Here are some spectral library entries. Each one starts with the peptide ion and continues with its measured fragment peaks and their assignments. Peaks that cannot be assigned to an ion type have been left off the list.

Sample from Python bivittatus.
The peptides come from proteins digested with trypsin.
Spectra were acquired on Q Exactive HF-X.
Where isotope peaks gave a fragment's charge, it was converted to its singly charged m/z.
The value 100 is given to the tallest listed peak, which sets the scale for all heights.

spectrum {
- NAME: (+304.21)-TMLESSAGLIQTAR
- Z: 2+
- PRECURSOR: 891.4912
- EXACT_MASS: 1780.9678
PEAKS
112.087[1] = R-17 immonium
158.092[1] = y1-17
175.119[8] = y1
246.155[1] = y2
305.214[11] = cleaved tag
347.203[1] = y3
378.266[1] = a1
406.262[6] = b1
475.261[1] = y4
537.302[4] = b2
650.389[3] = b3
758.448[2] = y7
779.430[4] = b4
829.483[2] = y8
916.526[2] = y9
953.490[1] = b6
1003.551[9] = y10
1081.551[4] = b8
1132.596[6] = y11
1194.637[5] = b9
1245.679[5] = y12
1307.712[2] = b10
1376.720[8] = y13
1781.969[100] = precursor
}
ID confidence: 99%

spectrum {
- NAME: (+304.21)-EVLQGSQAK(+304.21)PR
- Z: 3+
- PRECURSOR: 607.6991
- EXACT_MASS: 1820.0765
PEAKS
112.087[3] = R-17 immonium
158.092[2] = y1-17
175.119[12] = y1
255.145[10] = y2-17
272.172[18] = y2
273.119[5] = internal QGS
305.214[11] = cleaved tag
406.263[4] = a1
434.257[21] = b1
505.329[3] = a2
533.326[21] = b2
632.405[2] = internal QAK(+304.21)
646.410[16] = b3
704.473[2] = y3
774.468[10] = b4
775.512[5] = y4
831.490[2] = b5
900.511[2] = b6-18
903.568[4] = y5
990.604[7] = y6
1030.597[2] = y7-17
1046.580[2] = b7
1047.624[29] = y7
1117.615[2] = b8
1157.667[2] = y8-18
1158.656[6] = y8-17
1175.682[24] = y8
1288.766[27] = y9
1387.835[19] = y10
1821.083[100] = precursor
}
ID confidence: 99%

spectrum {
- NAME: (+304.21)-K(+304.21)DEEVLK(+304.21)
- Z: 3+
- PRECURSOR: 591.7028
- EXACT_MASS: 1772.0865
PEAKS
305.214[23] = cleaved tag
451.320[47] = y1
564.404[24] = y2
663.472[13] = y3
709.521[6] = a1
737.516[11] = b1
792.513[7] = y4
852.542[27] = b2
903.545[3] = y5-18
921.558[14] = y5
981.584[8] = b3
1036.580[11] = y6
1082.632[9] = a4
1110.628[32] = b4
1181.700[11] = a5
1209.697[23] = b5
1322.780[20] = b6
1773.093[100] = precursor
}
ID confidence: 99%

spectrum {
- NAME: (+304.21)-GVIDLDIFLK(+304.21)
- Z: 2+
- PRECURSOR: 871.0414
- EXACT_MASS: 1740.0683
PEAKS
120.081[33] = F immonium
229.120[4] = internal ID
305.215[39] = cleaved tag
362.237[21] = b1
433.311[11] = a2
451.320[100] = y1
461.305[38] = b2
546.396[6] = a3
564.405[45] = y2
574.390[26] = b3
689.415[56] = b4
711.472[41] = y3
802.501[17] = b5
824.557[38] = y4
917.527[95] = b6
1030.612[49] = b7
1052.673[26] = y6
1177.679[44] = b8
1290.766[20] = b9
}
ID confidence: 99%

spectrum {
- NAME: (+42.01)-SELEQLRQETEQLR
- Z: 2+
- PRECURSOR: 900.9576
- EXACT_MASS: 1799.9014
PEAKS
158.092[1] = y1-17
175.119[7] = y1
241.082[4] = b2-18
259.092[3] = b2
271.176[1] = y2-17
344.181[1] = a3
372.176[5] = b3
416.261[3] = y3
501.219[2] = b4
646.352[3] = y5
775.394[1] = y6
891.952[4] = precursor-18(2+)
898.462[2] = b7
903.452[3] = y7
1042.527[3] = y8-17
1127.570[1] = a9
1155.564[2] = b9
1155.608[1] = y9-17
1256.613[1] = b10
1283.670[3] = y10-17
1300.695[4] = y10
1357.659[1] = a11
1385.654[3] = b11
1412.712[2] = y11-17
1513.712[2] = b12
1542.821[5] = y12
1598.802[2] = a13
1626.796[2] = b13
1800.906[100] = precursor
}
ID confidence: 99%